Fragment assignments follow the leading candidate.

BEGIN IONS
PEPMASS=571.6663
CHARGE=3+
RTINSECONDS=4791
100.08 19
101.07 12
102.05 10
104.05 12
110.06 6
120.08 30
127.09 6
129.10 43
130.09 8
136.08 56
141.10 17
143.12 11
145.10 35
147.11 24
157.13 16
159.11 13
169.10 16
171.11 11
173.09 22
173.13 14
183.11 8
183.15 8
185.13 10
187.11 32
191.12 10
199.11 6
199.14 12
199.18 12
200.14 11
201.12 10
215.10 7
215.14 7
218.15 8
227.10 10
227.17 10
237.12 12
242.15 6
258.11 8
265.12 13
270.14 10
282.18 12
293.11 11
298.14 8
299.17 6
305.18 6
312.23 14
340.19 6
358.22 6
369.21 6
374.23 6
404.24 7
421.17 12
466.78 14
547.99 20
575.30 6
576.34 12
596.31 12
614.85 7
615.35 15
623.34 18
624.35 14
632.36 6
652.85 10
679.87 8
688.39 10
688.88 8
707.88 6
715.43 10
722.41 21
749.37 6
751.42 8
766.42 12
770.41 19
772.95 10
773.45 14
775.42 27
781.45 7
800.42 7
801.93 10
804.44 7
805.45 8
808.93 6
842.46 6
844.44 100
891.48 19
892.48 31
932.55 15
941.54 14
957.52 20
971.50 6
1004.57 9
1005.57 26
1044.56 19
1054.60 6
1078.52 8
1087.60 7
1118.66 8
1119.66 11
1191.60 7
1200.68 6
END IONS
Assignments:
* 147.11 = y1
* 623.34 = y5
* 722.41 = y6
* 932.55 = y8
* 466.78 = y8^2
* 772.95 = y13^2
* 547.99 = y14^3
* 169.10 = b2
* 298.14 = b3
* 781.45 = b7
* 129.10 = y1-H2O
* 130.09 = y1-NH3
* 1044.56 = y9-NH3
* 141.10 = a2
* 270.14 = a3
* 340.19 = int PEL
* 102.05 = imm E
* 136.08 = imm Y
* 773.45 = y13^2+i
Best match: APELLKEPLVYEAIK 85%
PTMs: none | Formula: C81H133N17O23 | Mass error: +0.6 ppm | Matched intensity: 25% | Cleavages seen: 7 of 14 | Precursor neutral mass: 1711.977 Da | Residues the ladder does not order: L4-E7, P8-L9, Y11-I14

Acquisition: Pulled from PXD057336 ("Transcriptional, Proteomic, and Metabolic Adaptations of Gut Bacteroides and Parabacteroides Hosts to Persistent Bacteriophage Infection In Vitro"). The study asks how gut Bacteroides and Parabacteroides hosts adapt to persistent phage infection (crAss-like and other phages), allowing phage and host to coexist. Four phage-host pairs were serially co-cultured with phage, or without phage as controls, for 5 days in FAB medium, with 4 biological replicates each. Cell pellets and culture supernatants were collected at mid-log phase on day 5 for proteomics. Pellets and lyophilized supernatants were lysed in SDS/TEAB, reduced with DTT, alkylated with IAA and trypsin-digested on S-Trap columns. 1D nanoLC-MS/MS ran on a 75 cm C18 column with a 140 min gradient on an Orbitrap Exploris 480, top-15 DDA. The peptides result from digestion with trypsin. The peptide ions were fragmented by HCD; the mass spectrometer was Orbitrap Exploris 480.